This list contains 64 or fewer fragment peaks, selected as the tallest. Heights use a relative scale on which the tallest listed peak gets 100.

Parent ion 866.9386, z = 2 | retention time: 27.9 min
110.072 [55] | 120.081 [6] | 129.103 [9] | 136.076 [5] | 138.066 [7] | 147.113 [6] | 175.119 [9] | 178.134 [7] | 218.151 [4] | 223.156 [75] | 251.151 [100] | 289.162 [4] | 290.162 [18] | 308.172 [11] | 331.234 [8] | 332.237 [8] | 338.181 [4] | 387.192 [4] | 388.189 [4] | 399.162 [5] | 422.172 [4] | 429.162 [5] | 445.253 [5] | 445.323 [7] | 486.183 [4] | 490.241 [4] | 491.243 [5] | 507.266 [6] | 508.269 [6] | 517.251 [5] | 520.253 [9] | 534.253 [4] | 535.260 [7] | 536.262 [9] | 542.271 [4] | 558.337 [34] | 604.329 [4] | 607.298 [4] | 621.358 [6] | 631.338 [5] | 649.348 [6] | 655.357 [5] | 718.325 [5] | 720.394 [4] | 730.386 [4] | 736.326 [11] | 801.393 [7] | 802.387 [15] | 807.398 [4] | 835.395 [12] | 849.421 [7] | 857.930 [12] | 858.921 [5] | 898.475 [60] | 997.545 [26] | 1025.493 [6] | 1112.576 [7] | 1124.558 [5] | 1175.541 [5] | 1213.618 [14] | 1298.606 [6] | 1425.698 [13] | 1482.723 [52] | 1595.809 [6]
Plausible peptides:
#1 HLGPDTDVPAGDIGVGGR, probability 99%
Monoisotopic mass: 1731.8540 Da; Error: +5.0 ppm; Intensity explained: 71%; Bonds covered: 12 of 17; Observed mass: 1731.863 Da; Order not shown by the fragments: P4-D5, P9-A10, G11-D12, G14-V15
Interpreted peaks:
110.072 [55] = immonium H | 120.081 [6] = unknown | 129.103 [9] = unknown | 136.076 [5] = unknown | 138.066 [7] = unknown | 147.113 [6] = unknown | 175.119 [9] = y1 | 178.134 [7] = unknown | 218.151 [4] = unknown | 223.156 [75] = a2 | 251.151 [100] = b2 | 289.162 [4] = y3 | 290.162 [18] = b3-H2O | 308.172 [11] = b3 | 331.234 [8] = unknown | 332.237 [8] = unknown | 338.181 [4] = unknown | 387.192 [4] = unknown | 388.189 [4] = unknown | 399.162 [5] = unknown | 422.172 [4] = unknown | 429.162 [5] = internal PDTD | 445.253 [5] = y5 | 445.323 [7] = unknown | 486.183 [4] = unknown | 490.241 [4] = unknown | 491.243 [5] = unknown | 507.266 [6] = unknown | 508.269 [6] = unknown | 517.251 [5] = unknown | 520.253 [9] = b5 | 534.253 [4] = unknown | 535.260 [7] = unknown | 536.262 [9] = unknown | 542.271 [4] = unknown | 558.337 [34] = y6 | 604.329 [4] = unknown | 607.298 [4] = unknown | 621.358 [6] = unknown | 631.338 [5] = unknown | 649.348 [6] = unknown | 655.357 [5] = y7-H2O | 718.325 [5] = unknown | 720.394 [4] = unknown | 730.386 [4] = y8 | 736.326 [11] = b7 | 801.393 [7] = unknown | 802.387 [15] = unknown | 807.398 [4] = a8 | 835.395 [12] = b8 | 849.421 [7] = unknown | 857.930 [12] = parent-H2O²⁺ | 858.921 [5] = unknown | 898.475 [60] = y10 | 997.545 [26] = y11 | 1025.493 [6] = unknown | 1112.576 [7] = y12 | 1124.558 [5] = unknown | 1175.541 [5] = b12 | 1213.618 [14] = y13 | 1298.606 [6] = unknown | 1425.698 [13] = y15 | 1482.723 [52] = y16 | 1595.809 [6] = y17

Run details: Proteolysis: trypsin. MS used: Q Exactive.